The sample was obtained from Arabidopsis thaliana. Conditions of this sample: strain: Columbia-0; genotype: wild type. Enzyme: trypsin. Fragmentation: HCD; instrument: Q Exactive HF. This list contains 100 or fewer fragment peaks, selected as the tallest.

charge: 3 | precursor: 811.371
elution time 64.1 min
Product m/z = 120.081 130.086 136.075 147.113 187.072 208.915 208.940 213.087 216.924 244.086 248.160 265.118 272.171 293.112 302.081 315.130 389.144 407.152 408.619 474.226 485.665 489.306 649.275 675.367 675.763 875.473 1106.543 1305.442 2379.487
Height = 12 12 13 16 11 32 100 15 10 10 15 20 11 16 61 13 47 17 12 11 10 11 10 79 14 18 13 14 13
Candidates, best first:
* EYNLEGSDTESTGSSSIGEQITK (strong)
Mods: none; Chemical formula: C99H158N26O45; Calculated mass: 2431.0874 Da; Bonds covered: 8 of 22; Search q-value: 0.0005; Precursor neutral mass: 2431.091 Da
Peak annotations: y(1) = 147.11 | y(2) = 248.16 | y(4) = 489.31 | y(6) = 675.37 | y(8) = 875.47 | b(2) = 293.11 | b(3) = 407.15 | b(5) = 649.28 | y(1)-NH3 = 130.09 | b(3)-H2O = 389.14 | a(2) = 265.12 | int. EG = 187.07 | int. GEQ = 315.13 | Y immonium = 136.08